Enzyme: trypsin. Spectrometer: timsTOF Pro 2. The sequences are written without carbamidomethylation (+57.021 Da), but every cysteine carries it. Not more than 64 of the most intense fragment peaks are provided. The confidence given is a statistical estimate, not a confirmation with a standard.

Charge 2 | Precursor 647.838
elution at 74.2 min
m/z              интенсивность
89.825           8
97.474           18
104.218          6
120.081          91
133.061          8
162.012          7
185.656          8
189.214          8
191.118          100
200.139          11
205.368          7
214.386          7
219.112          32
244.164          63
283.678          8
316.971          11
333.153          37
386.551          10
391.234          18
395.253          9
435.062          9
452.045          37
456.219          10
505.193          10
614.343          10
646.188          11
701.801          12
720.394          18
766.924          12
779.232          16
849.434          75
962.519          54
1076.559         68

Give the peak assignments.
y_2 +PK: 244.164
y_3 +F: 391.234
y_6 +ELS: 720.394
y_7 +E: 849.434
y_8 +L: 962.519
y_9 +N: 1076.559
b_2 +AF: 219.112
b_3 +N: 333.153
a_2: 191.118
imm(F): 120.081

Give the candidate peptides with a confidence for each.
AFNLEELSFPK, almost certain, 99%

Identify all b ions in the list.
b2 and b3.

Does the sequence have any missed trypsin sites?
No missed sites.